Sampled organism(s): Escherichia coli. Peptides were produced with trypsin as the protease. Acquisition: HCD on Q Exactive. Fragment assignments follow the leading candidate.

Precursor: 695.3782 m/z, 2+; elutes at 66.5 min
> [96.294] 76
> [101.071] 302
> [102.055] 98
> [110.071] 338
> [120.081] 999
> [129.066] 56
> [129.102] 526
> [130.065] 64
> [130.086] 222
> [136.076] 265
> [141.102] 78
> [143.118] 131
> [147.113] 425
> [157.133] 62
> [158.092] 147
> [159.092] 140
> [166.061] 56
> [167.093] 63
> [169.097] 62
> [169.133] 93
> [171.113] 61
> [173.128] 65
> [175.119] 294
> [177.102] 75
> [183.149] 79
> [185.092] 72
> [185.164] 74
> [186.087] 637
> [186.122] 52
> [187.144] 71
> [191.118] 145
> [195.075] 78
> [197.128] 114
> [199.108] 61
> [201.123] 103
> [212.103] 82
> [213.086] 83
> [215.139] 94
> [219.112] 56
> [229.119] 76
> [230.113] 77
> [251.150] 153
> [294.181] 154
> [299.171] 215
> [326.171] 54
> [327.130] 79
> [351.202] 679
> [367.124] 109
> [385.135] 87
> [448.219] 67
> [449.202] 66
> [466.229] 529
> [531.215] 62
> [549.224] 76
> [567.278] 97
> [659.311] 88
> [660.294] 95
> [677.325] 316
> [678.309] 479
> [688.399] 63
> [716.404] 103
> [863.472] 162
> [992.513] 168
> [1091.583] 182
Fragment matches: Imm-F 120.081, b2 186.087, a1 101.071, y1 175.119, b3 299.171, y10 1091.583, y9 992.513, y8 863.472, a2 158.092, y7 716.404, Imm-E 102.055, b1 129.066
Putative peptide: [+57.0215]-AGIVEFAQALSAR (confidence 0.80)